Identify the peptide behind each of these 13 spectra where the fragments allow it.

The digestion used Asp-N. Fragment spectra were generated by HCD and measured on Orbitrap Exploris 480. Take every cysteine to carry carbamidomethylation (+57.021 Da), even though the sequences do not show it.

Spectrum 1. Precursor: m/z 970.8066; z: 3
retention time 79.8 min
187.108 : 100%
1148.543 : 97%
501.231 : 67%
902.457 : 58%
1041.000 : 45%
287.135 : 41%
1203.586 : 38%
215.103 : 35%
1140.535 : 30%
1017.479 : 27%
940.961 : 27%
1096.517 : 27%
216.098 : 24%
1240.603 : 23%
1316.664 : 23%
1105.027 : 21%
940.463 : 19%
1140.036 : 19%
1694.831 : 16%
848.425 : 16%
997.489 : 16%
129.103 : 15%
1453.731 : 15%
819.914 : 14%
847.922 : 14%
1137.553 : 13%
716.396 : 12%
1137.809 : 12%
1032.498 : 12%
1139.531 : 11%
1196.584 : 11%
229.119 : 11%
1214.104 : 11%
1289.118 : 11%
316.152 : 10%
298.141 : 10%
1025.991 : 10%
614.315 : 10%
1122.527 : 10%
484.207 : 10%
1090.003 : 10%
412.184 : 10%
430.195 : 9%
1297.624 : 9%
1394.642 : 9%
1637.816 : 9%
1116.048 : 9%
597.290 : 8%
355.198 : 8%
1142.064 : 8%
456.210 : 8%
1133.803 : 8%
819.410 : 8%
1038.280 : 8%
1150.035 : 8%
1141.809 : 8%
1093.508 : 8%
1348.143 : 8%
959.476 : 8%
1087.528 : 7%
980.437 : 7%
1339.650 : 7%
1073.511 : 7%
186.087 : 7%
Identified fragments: y6 (716.396), y8 +GE (902.457), y9 +D (1017.479), y11 +SV (1203.586), y12 +L (1316.664), y13 +H (1453.731), y15 +PS (1637.816), y15^2 (819.410), y16 +G (1694.831), y16^2 (847.922), y18^2 +GQ (940.463), y19^2 +N (997.489), y20^2 +S (1041.000), y21^2 +Q (1105.027), y22^2 +S (1148.543), y24^2 +AL (1240.603), y25^2 +N (1297.624), y26^2 +T (1348.143), b2 +DV (215.103), b3 +T (316.152), b4 +N (430.195), b5 +A (501.231), b6 +L (614.315), y2-18 (229.119), y21-17^2 (1096.517), y22-18^2 (1139.531), y22-17^2 (1140.036), y23-17^2 (1196.584), y25-17^2 (1289.118), b3-18 (298.141), b4-18 (412.184), b5-17 (484.207), b6-17 (597.290), a2 (187.108), internal NA (186.087), internal TN (216.098), internal TNA (287.135), y15^2+i (819.914), y16^2+i (848.425), y18^2+i (940.961), y22-17^2+i (1140.535)
Proposed sequence: DVTNALSQSNGQGPSHLSVDGEERAIEV at M+1
Posterior probability: 99%
Formula: C119H193N37O48
Share of listed intensity explained: 82%
Bond coverage: 17 of 27
Residues whose order the peaks leave open: D1-V2, G11-Q12, P14-S15, S18-V19, G21-E22, E23-V28

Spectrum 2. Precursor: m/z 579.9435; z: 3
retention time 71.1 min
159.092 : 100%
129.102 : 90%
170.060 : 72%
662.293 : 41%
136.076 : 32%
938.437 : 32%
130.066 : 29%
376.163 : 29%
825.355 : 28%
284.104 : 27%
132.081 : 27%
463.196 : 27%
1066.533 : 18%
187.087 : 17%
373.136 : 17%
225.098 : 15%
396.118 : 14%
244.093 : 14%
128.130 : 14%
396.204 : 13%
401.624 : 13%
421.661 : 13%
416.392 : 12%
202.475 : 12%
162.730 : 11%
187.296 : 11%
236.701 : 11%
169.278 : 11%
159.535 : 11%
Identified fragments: y3 +HGY (376.163), y4 +S (463.196), y6 +AQ (662.293), y7 +Y (825.355), y8 +L (938.437), y9 +K (1066.533), b2-17 (284.104), internal SH (225.098), internal NE (244.093), internal NEE (373.136), Y immonium (136.076), W immonium (159.092)
Proposed sequence: WNEELKLYAQSHGY
Posterior probability: 90%
Formula: C80H112N20O24
Share of listed intensity explained: 50%
Bond coverage: 6 of 13
Residues whose order the peaks leave open: W1-L5, A9-Q10, H12-Y14

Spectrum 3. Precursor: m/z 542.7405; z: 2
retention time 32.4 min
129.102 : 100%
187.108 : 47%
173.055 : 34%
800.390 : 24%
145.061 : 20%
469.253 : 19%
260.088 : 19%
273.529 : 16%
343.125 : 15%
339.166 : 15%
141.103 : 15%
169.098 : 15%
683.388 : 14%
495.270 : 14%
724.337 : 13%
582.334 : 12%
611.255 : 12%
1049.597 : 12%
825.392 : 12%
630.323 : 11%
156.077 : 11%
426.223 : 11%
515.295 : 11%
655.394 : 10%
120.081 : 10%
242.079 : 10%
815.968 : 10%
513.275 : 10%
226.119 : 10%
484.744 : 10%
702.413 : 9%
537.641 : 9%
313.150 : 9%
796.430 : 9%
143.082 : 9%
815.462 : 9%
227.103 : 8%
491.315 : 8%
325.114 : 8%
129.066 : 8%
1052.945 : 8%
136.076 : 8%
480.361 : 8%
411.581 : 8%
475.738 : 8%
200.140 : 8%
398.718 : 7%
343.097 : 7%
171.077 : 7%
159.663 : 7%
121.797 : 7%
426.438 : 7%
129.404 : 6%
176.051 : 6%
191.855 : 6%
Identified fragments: y2 +PA (187.108), y5 +RTS(+79.97) (611.255), y6 +L (724.337), y7 +T (825.392), b2 +DG (173.055), b3 +S (260.088), b6 +TLR (630.323), y2-18 (169.098), y5-98 (513.275), b3-18 (242.079), b4-18 (343.125), b8-98 (800.390), a2 (145.061)
Proposed sequence: DGSTLRTS(+79.97)PA
Posterior probability: 85%
Formula: C40H70N13O20P
Share of listed intensity explained: 33%
Bond coverage: 6 of 9
Source protein: Protein purity of essence (LOC113494523, A0A7E5VK81)
Residues whose order the peaks leave open: D1-G2, T7-S8, P9-A10

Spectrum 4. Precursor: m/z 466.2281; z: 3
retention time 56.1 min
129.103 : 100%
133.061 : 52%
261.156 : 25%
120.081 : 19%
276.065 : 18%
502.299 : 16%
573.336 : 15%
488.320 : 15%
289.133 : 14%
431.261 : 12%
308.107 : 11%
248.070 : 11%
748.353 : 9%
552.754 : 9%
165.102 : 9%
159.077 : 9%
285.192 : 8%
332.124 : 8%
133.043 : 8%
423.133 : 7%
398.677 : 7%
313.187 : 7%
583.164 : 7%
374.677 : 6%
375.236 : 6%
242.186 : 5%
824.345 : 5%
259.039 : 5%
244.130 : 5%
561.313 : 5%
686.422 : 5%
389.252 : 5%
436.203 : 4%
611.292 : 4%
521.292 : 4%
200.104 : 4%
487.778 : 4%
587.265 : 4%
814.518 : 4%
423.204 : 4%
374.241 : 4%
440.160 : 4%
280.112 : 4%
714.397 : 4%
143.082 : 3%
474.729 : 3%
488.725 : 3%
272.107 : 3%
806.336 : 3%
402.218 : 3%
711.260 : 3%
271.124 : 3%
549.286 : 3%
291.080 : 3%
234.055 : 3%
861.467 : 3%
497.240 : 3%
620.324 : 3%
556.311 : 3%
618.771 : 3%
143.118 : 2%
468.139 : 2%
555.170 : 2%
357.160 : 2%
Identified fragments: y1 +N (133.061), y2 +K (261.156), y3 +I (374.241), y4 +G (431.261), y5 +A (502.299), y6 +A (573.336), y7 +I (686.422), y8 +K (814.518), y9^2 +C (487.778), y10^2 +F (561.313), b2 +DC (276.065), b3 +F (423.133), b4 +C (583.164), b5 +K (711.260), b6 +I (824.345), y2-17 (244.130), y6-17 (556.311), b6-18 (806.336), a2 (248.070), a4 (555.170), internal AA (143.082), internal AAG (200.104), internal KI (242.186), internal CF-28 (280.112), internal CK (289.133), internal CF (308.107), internal IAAG (313.187), internal CKI (402.218), internal FCK (436.203), internal CFC (468.139), internal FCKI (549.286), F immonium (120.081), C(cam) immonium (133.043)
Proposed sequence: DCFCKIAAGIKN
Posterior probability: 99%
Formula: C59H97N17O18S2
Share of listed intensity explained: 54%
Bond coverage: 10 of 11
Residues whose order the peaks leave open: D1-C2

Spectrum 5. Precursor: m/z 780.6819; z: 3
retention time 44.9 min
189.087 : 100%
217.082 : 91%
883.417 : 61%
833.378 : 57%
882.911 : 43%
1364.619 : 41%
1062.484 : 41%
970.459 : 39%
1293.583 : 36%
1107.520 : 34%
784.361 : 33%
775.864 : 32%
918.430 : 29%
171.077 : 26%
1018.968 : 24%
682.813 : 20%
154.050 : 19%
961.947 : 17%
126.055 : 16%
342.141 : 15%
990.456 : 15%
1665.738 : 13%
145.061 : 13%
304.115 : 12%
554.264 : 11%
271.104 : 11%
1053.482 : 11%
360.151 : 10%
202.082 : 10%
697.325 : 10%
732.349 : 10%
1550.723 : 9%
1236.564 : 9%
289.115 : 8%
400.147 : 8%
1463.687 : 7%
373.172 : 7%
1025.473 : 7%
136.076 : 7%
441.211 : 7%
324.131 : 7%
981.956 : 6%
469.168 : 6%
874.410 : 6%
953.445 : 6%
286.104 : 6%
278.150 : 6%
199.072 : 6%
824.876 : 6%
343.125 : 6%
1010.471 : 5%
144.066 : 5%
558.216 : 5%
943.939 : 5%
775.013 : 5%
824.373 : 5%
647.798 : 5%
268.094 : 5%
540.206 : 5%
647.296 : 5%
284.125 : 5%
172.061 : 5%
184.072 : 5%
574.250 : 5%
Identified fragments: y7 (697.325), y8 +S (784.361), y10 +SV (970.459), y11 +H (1107.520), y11^2 (554.264), y12 +E (1236.564), y13 +G (1293.583), y13^2 (647.296), y14 +A (1364.619), y14^2 (682.813), y15 +V (1463.687), y15^2 (732.349), y16 +S (1550.723), y16^2 (775.864), y17 +D (1665.738), y17^2 (833.378), y18^2 +V (882.911), y19^2 +A (918.430), y20^2 +S (961.947), y21^2 +G (990.456), y22^2 +G (1018.968), y23^2 +S (1062.484), b2 +SE (217.082), b3 +S (304.115), y17-18^2 (824.373), y23-18^2 (1053.482), b2-18 (199.072), b3-18 (286.104), b4-18 (343.125), b5-18 (400.147), b7-18 (558.216), a2 (189.087), prec-17^3 (775.013), internal SG (145.061), internal SGG-18 (184.072), internal SGG (202.082), internal SGGS (289.115), internal GEH (324.131), internal SAVD (373.172), Y immonium (136.076), y13^2+i (647.798), y17-18^2+i (824.876), y18^2+i (883.417)
Proposed sequence: SESGGSAVDSVAGEHSVSGRSSAYG
Posterior probability: 99%
Formula: C93H146N30O41
Share of listed intensity explained: 83%
Bond coverage: 16 of 24
Residues whose order the peaks leave open: S1-E2, S16-V17, G19-G25

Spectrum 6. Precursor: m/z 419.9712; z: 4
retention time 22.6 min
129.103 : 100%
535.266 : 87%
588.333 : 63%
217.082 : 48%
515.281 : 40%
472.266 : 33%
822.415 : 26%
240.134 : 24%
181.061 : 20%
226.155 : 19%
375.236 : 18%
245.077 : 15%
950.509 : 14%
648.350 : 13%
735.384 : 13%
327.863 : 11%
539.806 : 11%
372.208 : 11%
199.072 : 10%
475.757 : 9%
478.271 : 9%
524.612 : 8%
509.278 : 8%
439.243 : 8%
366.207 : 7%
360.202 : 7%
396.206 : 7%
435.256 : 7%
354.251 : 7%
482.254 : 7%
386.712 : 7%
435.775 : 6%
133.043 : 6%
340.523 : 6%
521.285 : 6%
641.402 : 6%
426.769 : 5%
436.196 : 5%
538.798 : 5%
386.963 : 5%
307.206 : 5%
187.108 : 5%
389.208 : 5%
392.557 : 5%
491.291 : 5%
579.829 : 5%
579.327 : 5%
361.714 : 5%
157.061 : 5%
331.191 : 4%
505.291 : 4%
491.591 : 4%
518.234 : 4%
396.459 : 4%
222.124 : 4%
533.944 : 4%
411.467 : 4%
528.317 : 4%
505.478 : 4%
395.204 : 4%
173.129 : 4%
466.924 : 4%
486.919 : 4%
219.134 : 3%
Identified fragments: y2 +TV (219.134), y3 +R (375.236), y4 +C (535.266), y5 +L (648.350), y6 +S (735.384), y7 +S (822.415), y8 +K (950.509), y8^2 (475.757), y9^2 +K (539.806), y10^2 +P (588.333), y10^3 (392.557), y11^3 +K (435.256), y12^3 +E (478.271), y13^3 +E (521.285), b2 +DE (245.077), b12^3 (486.919), y4-17 (518.234), y10-18^2 (579.327), a2 (217.082), internal KP (226.155), internal KPK (354.251), internal PKKSS (528.317), internal PKKSSL (641.402), C(cam) immonium (133.043), y10-18^2+i (579.829)
Proposed sequence: DEEKPKKSSLCRTV
Posterior probability: 99%
Formula: C69H121N21O25S
Share of listed intensity explained: 49%
Bond coverage: 12 of 13
Residues whose order the peaks leave open: T13-V14

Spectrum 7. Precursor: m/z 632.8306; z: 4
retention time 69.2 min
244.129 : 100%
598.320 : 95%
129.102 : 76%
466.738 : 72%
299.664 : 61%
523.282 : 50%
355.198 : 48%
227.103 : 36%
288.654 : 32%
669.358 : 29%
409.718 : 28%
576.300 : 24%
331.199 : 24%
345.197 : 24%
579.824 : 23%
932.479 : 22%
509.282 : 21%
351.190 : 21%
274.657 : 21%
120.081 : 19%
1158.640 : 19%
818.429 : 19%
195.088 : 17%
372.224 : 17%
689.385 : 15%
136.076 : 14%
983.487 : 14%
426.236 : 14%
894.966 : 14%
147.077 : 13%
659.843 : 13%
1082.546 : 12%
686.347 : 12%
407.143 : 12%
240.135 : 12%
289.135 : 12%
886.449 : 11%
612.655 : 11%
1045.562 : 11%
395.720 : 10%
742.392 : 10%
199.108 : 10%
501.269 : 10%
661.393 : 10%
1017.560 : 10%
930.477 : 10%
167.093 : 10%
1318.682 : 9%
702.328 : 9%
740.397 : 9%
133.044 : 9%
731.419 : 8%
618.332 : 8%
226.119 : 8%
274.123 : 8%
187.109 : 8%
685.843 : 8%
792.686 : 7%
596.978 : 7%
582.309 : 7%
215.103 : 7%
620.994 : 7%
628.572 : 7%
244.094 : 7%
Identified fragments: y1 +Q (147.077), y2 +P (244.129), y3 +K (372.224), y4 +E (501.269), y5 +P (598.320), y5^2 (299.664), y6 +A (669.358), y7 +A (740.397), y9 +NE (983.487), y10 +V (1082.546), y12^2 +CK (685.843), y13^2 +L (742.392), b2 +GH (195.088), b3 +R (351.190), b5 +PQ (576.300), b5^2 (288.654), b6 +L (689.385), b6^2 (345.197), b7 +E (818.429), b7^2 (409.718), b8 +N (932.479), b8^2 (466.738), b9 +L (1045.562), b9^2 (523.282), b10 +L (1158.640), b10^2 (579.824), b11 +C (1318.682), b11^2 (659.843), b15^2 (894.966), b15^3 (596.978), b16^2 +A (930.477), y2-18 (226.119), y2-17 (227.103), y3-17 (355.198), b15-17^2 (886.449), a2 (167.093), a6 (661.393), a9 (1017.560), prec-17^4 (628.572), internal AAP (240.135), internal EN (244.094), internal LC (274.123), internal CK (289.135), internal APEK (426.236), C(cam) immonium (133.044), y12^2+i (686.347)
Proposed sequence: GHRPQLENLLCKVNEAAPEKPQ
Posterior probability: 99%
Formula: C108H178N34O34S
Share of listed intensity explained: 78%
Bond coverage: 18 of 21
Residues whose order the peaks leave open: G1-H2, P4-Q5, N14-E15

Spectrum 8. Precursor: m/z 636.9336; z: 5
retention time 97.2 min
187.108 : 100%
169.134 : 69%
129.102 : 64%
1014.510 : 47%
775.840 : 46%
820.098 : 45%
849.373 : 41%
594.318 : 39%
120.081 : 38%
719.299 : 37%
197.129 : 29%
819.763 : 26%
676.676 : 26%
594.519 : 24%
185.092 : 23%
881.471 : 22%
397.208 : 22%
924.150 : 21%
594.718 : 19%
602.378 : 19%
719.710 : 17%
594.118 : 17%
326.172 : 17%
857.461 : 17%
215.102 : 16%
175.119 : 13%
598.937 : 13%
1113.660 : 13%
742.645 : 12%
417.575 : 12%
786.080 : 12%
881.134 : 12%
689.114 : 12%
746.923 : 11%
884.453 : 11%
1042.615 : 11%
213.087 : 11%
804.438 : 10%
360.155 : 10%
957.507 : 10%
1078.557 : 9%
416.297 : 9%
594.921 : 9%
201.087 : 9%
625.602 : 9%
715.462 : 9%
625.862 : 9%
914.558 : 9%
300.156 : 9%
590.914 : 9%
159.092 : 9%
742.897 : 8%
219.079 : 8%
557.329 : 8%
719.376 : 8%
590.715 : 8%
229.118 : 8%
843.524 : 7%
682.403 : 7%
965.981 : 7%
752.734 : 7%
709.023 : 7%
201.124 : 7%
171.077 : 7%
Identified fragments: y1 +R (175.119), y3 +LK (416.297), y4 +W (602.378), y5 +L (715.462), y6 +Q (843.524), y7 +A (914.558), y8 +Q (1042.615), y9 +A (1113.660), y9^2 (557.329), y10^3 +H (417.575), y11^2 +I (682.403), y12^2 +E (746.923), y13^2 +N(+0.98) (804.438), y14^2 +C (884.453), y16^2 +PY (1014.510), y16^3 (676.676), y17^2 +K (1078.557), y17^3 (719.376), y19^3 +TV (786.080), y20^3 +T (819.763), y21^3 +L (857.461), y22^3 +A (881.134), y23^3 +E (924.150), y25^5 +PV (594.118), b2 +DV (215.102), b17^2 (965.981), a2 (187.108), internal VEA (300.156), internal PVE (326.172), internal PVEA (397.208), W immonium (159.092), y25^5+i (594.318), y25^5+2i (594.519), y25^5+3i (594.718), y17^3+i (719.710), y20^3+i (820.098), y22^3+i (881.471)
Proposed sequence: DVPVEALTTVKPYCN(+0.98)EIHAQAQLWLKR
Posterior probability: 99%
Formula: C143H226N38O42S
Share of listed intensity explained: 57%
Bond coverage: 21 of 26
Residues whose order the peaks leave open: D1-V2, P3-V4, T9-V10, P12-Y13, L25-K26

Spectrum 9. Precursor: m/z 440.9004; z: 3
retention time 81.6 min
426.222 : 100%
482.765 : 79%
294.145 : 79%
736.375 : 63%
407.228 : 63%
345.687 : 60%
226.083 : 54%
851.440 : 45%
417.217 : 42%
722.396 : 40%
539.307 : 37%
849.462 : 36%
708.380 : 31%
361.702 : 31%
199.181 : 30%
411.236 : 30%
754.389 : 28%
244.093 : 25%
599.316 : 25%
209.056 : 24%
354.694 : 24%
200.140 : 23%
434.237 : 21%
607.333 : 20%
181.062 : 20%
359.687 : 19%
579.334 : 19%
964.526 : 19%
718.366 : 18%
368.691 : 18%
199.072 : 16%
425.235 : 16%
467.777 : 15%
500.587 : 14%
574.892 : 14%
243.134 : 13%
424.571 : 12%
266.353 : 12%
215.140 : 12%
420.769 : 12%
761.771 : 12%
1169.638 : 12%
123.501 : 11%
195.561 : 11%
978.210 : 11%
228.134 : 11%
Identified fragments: y6 (722.396), y6^2 (361.702), y7 +E (851.440), y7^2 (426.222), y8 +L (964.526), y8^2 (482.765), y9^2 +L (539.307), b2 +EN (244.093), y7-18^2 (417.217), b2-18 (226.083)
Proposed sequence: ENLLEALREHP
Posterior probability: 90%
Formula: C57H93N17O19
Share of listed intensity explained: 36%
Bond coverage: 4 of 10
Residues whose order the peaks leave open: E1-N2, A6-P11

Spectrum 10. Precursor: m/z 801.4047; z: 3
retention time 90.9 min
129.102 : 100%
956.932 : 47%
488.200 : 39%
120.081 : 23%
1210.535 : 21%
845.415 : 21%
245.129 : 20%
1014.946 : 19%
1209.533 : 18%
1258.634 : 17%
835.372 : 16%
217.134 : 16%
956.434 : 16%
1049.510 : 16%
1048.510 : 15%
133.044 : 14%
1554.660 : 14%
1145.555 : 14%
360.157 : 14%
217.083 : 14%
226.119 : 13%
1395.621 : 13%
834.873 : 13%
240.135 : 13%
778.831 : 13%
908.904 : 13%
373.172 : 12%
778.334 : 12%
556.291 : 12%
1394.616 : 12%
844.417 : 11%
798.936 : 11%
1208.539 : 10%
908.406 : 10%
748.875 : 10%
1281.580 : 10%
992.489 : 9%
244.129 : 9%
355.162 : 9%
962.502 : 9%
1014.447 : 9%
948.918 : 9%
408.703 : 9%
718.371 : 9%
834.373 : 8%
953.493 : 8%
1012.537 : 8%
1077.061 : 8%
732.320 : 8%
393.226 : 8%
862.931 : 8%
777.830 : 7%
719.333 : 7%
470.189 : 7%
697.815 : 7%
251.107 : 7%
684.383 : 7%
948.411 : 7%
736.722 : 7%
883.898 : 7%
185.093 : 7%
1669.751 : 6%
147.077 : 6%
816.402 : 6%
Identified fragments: y2 +MT (251.107), b5^2 (245.129), b8 +QQA (816.402), b8^2 (408.703), b11 +LSE (1145.555), b12 +L (1258.634), b14^2 +HT (748.875), b16^2 +VE (862.931), b18^2 +KA (962.502), b18-18^2 (953.493), a2 (147.077)
Proposed sequence: SSSRAQQALSELHTVEKAVEMT
Posterior probability: 90%
Formula: C99H168N30O37S
Share of listed intensity explained: 13%
Bond coverage: 8 of 21
Residues whose order the peaks leave open: S1-A5, Q6-A8, L9-E11, H13-T14, V15-E16, K17-A18, V19-E20, M21-T22

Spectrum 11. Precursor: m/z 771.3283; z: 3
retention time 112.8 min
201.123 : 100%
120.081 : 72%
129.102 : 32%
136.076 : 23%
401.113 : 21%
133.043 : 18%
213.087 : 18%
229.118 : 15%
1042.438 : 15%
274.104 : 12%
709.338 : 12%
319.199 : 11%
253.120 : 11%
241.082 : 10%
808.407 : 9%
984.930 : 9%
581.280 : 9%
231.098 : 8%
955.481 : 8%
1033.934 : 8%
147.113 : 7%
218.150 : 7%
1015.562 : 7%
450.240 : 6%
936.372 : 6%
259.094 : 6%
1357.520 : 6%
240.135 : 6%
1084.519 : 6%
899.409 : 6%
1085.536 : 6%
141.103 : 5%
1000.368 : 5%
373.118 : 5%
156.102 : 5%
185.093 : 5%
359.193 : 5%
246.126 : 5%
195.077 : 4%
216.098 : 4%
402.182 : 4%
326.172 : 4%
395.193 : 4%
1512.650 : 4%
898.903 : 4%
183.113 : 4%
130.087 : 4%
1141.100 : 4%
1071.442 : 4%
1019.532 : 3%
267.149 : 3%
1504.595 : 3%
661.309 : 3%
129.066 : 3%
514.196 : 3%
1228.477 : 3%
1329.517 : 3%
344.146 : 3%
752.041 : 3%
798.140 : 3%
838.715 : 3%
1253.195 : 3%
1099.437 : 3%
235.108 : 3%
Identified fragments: none made
Proposed sequence: no reliable match

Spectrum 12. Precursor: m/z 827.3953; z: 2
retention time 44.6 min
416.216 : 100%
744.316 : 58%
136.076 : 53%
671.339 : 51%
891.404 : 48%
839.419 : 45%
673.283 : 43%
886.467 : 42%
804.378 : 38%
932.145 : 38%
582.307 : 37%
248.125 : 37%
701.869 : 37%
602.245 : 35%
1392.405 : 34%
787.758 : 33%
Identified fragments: y3 +TGA (248.125), y5 +PA (416.216), y8 +PGT (671.339), y10 +PA (839.419), b7 (602.245), b8 +A (673.283), b9 +A (744.316)
Proposed sequence: SGGEEAAAAAPAPGTPATGA
Posterior probability: 90%
Formula: C68H108N20O28
Share of listed intensity explained: 51%
Bond coverage: 7 of 19
Residues whose order the peaks leave open: S1-A7, P11-A12, P13-T15, P16-A17, T18-A20

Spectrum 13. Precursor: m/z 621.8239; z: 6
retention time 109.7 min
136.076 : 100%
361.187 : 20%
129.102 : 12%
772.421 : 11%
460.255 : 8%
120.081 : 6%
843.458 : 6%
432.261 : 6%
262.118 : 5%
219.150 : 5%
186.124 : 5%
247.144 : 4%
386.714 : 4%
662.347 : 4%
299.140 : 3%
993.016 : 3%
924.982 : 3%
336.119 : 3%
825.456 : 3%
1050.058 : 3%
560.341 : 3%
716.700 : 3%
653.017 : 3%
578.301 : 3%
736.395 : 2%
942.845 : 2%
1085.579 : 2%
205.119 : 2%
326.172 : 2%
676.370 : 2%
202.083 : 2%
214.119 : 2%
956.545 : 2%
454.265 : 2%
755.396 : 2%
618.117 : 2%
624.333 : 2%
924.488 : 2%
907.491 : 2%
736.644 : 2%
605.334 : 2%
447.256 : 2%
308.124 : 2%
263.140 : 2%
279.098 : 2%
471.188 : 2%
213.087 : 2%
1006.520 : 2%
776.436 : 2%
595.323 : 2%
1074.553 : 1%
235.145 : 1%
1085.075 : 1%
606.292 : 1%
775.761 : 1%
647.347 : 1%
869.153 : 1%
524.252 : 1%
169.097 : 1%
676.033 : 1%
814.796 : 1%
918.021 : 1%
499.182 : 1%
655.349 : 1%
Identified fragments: y2 +SV (205.119), y4 +KN (447.256), y5 +L (560.341), y7 +PD (772.421), y7^2 (386.714), y8 +A (843.458), y9 +I (956.545), y21^3 (814.796), y22^3 +Y (869.153), b2 +VF (247.144), b3 +N (361.187), b4 +V (460.255), y7-17 (755.396), b5-17 (606.292), a2 (219.150), a4 (432.261), internal AP (169.097), internal NV-28 (186.124), internal NS (202.083), internal PD (213.087), internal NV (214.119), internal VY-28 (235.145), internal FN (262.118), internal VY (263.140), internal YN(+0.98) (279.098), internal PDL (326.172), internal YN(+0.98)G (336.119), internal PDLK (454.265), internal YYN(+0.98)G (499.182), internal FNVY (524.252), F immonium (120.081), Y immonium (136.076)
Proposed sequence: VFNVYYN(+0.98)GYYVEKKFSKEFLIHIAPDLKNSV
Posterior probability: 85%
Formula: C179H261N39O48
Share of listed intensity explained: 74%
Bond coverage: 11 of 30
Residues whose order the peaks leave open: V1-F2, Y5-Y9, V11-H22, P25-D26, K28-N29, S30-V31